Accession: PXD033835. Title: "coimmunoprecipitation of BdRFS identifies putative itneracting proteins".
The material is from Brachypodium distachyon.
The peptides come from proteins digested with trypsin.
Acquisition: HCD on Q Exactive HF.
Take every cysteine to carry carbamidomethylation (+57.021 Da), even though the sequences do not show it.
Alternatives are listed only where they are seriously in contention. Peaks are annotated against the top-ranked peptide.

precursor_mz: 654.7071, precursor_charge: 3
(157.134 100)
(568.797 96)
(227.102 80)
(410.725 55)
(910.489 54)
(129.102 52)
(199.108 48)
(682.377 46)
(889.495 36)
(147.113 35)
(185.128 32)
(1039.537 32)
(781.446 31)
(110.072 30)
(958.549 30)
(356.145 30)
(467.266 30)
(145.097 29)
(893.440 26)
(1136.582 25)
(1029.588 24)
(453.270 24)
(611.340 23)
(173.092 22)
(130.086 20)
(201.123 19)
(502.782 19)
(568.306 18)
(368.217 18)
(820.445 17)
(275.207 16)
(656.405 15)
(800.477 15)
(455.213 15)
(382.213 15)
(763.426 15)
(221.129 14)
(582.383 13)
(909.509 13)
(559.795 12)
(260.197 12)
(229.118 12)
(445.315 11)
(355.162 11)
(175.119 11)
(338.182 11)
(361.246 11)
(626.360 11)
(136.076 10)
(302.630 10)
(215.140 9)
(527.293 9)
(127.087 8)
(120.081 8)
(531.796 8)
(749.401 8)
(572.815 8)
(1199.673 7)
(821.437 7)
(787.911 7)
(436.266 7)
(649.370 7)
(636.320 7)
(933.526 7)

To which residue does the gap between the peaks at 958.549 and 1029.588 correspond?
The spacing comes out at 71.039. That corresponds to alanine (A), residue mass 71.037.

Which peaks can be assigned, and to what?
y1+ +K	147.11
y2+ +K	275.21
y4+ +GL	445.32
y7+ +FAH	800.48
y9+ +GT	958.55
y10+ +A	1029.59
y12+ +GL	1199.67
y17++	889.50
b2+ +AI	185.13
b5+ +ADR	527.29
b6+ +V	626.36
b7+ +H	763.43
b7++	382.21
b8+ +G	820.45
b8++	410.73
b9+ +L	933.53
b9++	467.27
b10++ +A	502.78
b16++	787.91
y1-H2O+	129.10
y1-NH3+	130.09
b12-H2O++	572.82
a2+	157.13
int. HGLK	436.27
Imm-H	110.07
Imm-F	120.08

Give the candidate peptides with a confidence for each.
AIADRVHGLAGTFAHGLKK - 99%
Looks chimeric with: ATPEQVASYTLK (2+, m/z 654.35): b2+ 173.09, y2+ 260.20, y3+ 361.25, y5+ 611.34, y6+ 682.38, y7+ 781.45, y8+ 909.51